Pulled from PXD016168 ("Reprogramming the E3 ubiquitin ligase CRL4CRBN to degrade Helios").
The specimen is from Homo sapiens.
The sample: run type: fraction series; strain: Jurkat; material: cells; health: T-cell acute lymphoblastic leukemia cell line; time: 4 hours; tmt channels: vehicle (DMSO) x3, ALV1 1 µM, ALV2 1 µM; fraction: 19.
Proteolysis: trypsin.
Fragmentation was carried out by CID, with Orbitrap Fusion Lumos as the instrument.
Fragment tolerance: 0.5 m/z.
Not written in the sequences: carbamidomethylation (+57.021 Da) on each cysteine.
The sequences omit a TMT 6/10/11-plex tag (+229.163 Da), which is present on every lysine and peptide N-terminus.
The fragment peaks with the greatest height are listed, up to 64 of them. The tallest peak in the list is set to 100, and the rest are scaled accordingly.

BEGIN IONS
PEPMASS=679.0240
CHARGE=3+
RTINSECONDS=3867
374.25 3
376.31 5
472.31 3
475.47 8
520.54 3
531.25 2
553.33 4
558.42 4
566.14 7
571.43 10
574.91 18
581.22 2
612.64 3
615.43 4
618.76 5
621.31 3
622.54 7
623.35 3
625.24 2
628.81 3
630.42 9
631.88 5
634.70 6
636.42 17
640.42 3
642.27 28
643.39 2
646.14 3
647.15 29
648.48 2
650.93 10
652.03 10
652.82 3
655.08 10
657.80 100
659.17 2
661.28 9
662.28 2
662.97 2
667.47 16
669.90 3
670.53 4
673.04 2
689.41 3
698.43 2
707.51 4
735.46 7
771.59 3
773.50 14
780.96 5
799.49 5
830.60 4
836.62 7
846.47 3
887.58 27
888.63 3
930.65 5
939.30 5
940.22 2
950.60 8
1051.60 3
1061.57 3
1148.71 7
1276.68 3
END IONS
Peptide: QLQAEMMQSHM[+15.9949]VK, probability 0.99
Precursor error: +1.7 ppm; Bond coverage: 9 of 12; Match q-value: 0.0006; Order taken from the database: Q1-A4
Assignments: a3 = 571.43; y2 = 475.47; y3 = 622.54; y1 = 376.31; b6 = 930.65; b5 = 799.49; b11++ = 780.96; b10++ = 707.51; b4 = 670.53; y3 13C = 623.35; b7 = 1061.57; y5 = 846.47; b9 = 1276.68